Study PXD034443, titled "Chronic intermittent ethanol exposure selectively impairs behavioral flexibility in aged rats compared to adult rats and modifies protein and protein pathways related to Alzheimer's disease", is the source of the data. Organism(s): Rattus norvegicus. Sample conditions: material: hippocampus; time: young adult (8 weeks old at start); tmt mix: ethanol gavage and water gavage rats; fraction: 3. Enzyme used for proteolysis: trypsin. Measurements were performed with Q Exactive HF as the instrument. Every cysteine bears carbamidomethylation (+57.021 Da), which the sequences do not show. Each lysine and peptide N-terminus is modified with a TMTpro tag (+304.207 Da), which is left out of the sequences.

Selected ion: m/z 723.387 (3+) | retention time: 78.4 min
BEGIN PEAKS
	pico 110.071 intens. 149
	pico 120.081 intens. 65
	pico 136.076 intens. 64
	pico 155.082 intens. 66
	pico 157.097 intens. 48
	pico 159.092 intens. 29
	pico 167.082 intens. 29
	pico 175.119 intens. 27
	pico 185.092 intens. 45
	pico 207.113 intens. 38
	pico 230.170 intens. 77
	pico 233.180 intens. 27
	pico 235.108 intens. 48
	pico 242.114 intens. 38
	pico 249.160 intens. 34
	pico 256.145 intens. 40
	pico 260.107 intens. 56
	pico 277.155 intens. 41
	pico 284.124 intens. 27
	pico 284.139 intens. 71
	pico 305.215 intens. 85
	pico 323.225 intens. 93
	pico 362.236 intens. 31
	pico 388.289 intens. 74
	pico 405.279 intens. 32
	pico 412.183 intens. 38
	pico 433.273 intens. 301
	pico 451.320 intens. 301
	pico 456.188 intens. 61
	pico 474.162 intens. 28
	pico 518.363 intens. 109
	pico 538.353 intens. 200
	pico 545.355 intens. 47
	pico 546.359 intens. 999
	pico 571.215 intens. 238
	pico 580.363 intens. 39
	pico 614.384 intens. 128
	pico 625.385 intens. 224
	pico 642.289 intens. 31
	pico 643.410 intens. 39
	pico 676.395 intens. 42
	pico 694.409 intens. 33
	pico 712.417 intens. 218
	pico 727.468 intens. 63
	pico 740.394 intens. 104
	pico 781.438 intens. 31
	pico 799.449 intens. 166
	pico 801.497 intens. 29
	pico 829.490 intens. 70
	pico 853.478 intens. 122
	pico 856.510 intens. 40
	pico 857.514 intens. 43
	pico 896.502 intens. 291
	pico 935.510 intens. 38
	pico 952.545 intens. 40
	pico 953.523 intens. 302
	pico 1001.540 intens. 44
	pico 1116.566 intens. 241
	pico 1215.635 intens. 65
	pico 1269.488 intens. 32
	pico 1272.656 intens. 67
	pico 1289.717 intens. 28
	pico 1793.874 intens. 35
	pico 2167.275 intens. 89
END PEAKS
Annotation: y1 +K at 451.320, y2 +S at 538.353, y3 +S at 625.385, y4 +S at 712.417, y5 +S at 799.449, y6 +P at 896.502, y7 +G at 953.523, b1 +G at 362.236, b2 +A at 433.273, b3 +I at 546.359, b4 +P at 643.410, b5 +W at 829.490, b7 +GN[Deamidated] at 1001.540, b8 +D at 1116.566, b9 +V at 1215.635, b10 +G at 1272.656, y4-H2O at 694.409, y5-H2O at 781.438, y7-H2O at 935.510, a2 at 405.279, a3 at 518.363, a5 at 801.497, internal GP at 155.082, internal VG at 157.097, internal PS-H2O at 167.082, internal PS at 185.092, internal GPS at 242.114, internal PW-CO at 256.145, internal PW at 284.139, internal PWGN[Deamidated] at 456.188, internal WGN[Deamidated]D at 474.162, internal PWGN[Deamidated]D at 571.215, imm. W at 159.092, tag ion at 305.215
Proposed peptides:
#1 GAIPWGN[Deamidated]DVGPSSSSK: confident, 98%
Modified residues: deamidation on N7
Observed mass: 2167.139 Da